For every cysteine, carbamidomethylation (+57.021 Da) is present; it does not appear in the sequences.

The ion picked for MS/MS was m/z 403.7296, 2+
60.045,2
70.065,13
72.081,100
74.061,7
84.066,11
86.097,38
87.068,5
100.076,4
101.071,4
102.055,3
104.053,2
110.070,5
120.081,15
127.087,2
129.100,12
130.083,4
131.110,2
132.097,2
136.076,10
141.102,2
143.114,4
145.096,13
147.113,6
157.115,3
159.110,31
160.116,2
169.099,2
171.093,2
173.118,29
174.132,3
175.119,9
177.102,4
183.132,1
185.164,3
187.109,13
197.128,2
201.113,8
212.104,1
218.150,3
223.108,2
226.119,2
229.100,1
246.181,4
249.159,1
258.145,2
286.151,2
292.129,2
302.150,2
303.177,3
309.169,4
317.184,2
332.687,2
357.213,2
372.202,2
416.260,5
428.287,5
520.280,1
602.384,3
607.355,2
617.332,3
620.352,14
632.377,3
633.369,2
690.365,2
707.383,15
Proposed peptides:
#1 VSGFLQR, probability 98%
Formula: C36H59N11O10
Monoisotopic mass: 805.4446 Da
Share of listed intensity explained: 48%
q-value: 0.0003
Precursor neutral mass: 805.445 Da
Order taken from the database: G3-F4
Matched peaks: 72.081 is immonium V; 86.097 is immonium L/I; 120.081 is immonium F; 707.383 is y6; 620.352 is y5; 187.109 is b2; 175.119 is y1; 416.260 is y3; 101.071 is immonium Q; 303.177 is y2; 292.129 is int SGF; 169.099 is b2-H2O; 226.119 is b3-H2O; 60.045 is immonium S; 286.151 is y2-NH3

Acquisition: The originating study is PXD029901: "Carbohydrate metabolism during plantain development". Species sampled: Musa AAB Group. Experimental condition: material: fruit pulp; extract: phenol extraction, ammonium acetate precipitation, tryptic digest. Enzyme used for proteolysis: trypsin. Measurements were performed with Q Exactive as the instrument.